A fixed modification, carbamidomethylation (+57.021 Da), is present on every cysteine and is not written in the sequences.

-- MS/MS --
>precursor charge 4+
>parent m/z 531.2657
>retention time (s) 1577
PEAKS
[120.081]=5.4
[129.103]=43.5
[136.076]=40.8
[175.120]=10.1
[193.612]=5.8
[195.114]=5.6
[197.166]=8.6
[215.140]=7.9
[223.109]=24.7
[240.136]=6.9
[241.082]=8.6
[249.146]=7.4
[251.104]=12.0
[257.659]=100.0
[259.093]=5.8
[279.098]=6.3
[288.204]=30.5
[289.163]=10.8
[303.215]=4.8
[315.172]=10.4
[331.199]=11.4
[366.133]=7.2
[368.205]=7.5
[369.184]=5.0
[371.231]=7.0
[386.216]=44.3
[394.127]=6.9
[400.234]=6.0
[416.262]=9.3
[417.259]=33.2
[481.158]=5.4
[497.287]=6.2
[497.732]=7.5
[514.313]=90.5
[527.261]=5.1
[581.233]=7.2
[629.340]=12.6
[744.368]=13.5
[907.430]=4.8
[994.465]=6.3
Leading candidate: KIEKEEEQ(deam)LSYDDPNRK (prob. 0.90); alternatively KIEKEEEQLSYDDPNRK as its M+1 isotope (prob. 0.10)
Calculated mass: 2121.0226 Da
Mass error: +5.2 ppm
Bond coverage: 8 of 16
Species: Homo sapiens
Ions assigned (best match): y4++ 257.659 | y4 514.313 | y1-H2O 129.103 | imm(Y) 136.076 | y3 417.259 | internal SY-CO 223.109 | y6 744.368 | y5 629.340 | internal SY 251.104 | y5++ 315.172 | internal EE-H2O 241.082 | internal PNR 368.205 | y8++ 497.732 | y4-NH3++ 249.146 | internal SYD 366.133 | b3 371.231 | internal YDD 394.127 | y8 994.465 | internal YD 279.098 | y4-NH3 497.287 | y3-NH3 400.234 | internal EE 259.093 | internal SYDD 481.158 | y7 907.430 | y2 303.215

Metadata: Biological source: Homo sapiens. Cleaved with trypsin. The peptide ions were fragmented by HCD.